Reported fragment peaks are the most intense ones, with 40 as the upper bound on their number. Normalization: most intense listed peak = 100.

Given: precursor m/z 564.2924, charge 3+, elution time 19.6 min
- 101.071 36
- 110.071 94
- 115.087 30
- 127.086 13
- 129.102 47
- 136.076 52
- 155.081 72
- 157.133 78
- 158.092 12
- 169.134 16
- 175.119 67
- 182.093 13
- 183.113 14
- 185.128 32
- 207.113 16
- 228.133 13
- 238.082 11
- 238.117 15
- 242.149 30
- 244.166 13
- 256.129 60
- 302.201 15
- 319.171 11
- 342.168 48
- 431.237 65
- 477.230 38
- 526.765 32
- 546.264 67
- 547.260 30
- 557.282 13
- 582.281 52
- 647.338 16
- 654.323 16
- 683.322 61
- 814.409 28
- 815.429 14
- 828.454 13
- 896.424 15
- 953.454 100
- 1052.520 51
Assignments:
  175.119 y1 +R
  431.237 y4 +ANA
  546.264 y5 +D
  683.322 y6 +H
  342.168 y6++
  896.424 y9 +GGV
  953.454 y10 +G
  477.230 y10++
  1052.520 y11 +V
  526.765 y11++
  647.338 y13++ +LQ
  158.092 y1-NH3
  582.281 y12-NH3++
  115.087 a2
  127.086 int PG-CO
  155.081 int PG
  228.133 int QV
  238.117 int PGT-H2O
  242.149 int LQ
  256.129 int PGT
  101.071 Imm-Q
  110.071 Imm-H
Best match: AAPGTLQVGGGVHDANAR
Confidence: 0.90
Formula: C70H115N25O24
Theoretical neutral mass: 1689.8547 Da
Share of listed intensity explained: 69%
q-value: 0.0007
Protein: 1-(5-phosphoribosyl)-5-[(5-phosphoribosylamino)methylideneamino]imidazole-4-carboxamideisomerase (PHATRDRAFT_50453, B7GE60)
Residues: 88-105
Stretches of unproven order: A1-T5, L6-Q7, G10-V12, A15-A17

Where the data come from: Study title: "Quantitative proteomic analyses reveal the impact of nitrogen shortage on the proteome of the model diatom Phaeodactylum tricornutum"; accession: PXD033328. Origin (species): Phaeodactylum tricornutum. Conditions of this sample: strain: Pt1 CCMP2561; material: cells; time: 7 days. Peptides were generated by digestion with trypsin. Fragmentation by HCD; spectra measured on Q Exactive HF.